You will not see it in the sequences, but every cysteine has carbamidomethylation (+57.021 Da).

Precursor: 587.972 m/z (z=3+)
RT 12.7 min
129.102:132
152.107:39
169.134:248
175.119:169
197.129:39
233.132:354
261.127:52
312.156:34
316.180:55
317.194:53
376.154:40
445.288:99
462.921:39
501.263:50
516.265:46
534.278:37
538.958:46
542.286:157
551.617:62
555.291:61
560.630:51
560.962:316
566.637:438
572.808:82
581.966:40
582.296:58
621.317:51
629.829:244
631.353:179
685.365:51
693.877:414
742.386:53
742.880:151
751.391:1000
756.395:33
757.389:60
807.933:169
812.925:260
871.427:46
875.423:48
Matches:
* M[+15.9949]IDKNLREDGEKAAR	very high
Formula: C71H124N24O26S
Monoisotopic mass: 1760.8839 Da
Cleavages seen: 11 of 14
From protein: Guanine nucleotide-binding protein G(i) subunit alpha-2 (GNAI2, P04899)
Location: 18-32
Peak assignments: 175.12 (y(1)); 197.13 (b(2)-CH4SO); 233.13 (a(2)); 261.13 (b(2)); 312.16 (b(3)-CH4SO); 316.18 (y(6)++); 317.19 (y(3)); 376.15 (b(3)); 445.29 (y(4)); 462.92 (y(12)+++); 501.26 (y(13)+++); 516.27 (y(9)++); 538.96 (y(14)+++); 566.64 (prec-CH4SO+++); 572.81 (y(10)++); 581.97 (prec-H2O+++); 582.30 (prec-NH3+++); 621.32 (y(11)-NH3++); 629.83 (y(11)++); 631.35 (y(6)); 685.37 (y(12)-NH3++); 693.88 (y(12)++); 742.39 (y(13)-H2O++); 742.88 (y(13)-NH3++); 751.39 (y(13)++); 807.93 (y(14)++); 875.42 (y(8))

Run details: The analysed material came from Homo sapiens. Experimental condition: clinical group: histologically normal; time: adult; material: natural killer cells; extract: basic reversed-phase peptide fractionation; method: basic reversed-phase fractionation, LTQ Orbitrap Elite; fraction: 18. Protease used: trypsin. MS/MS fragmentation: HCD.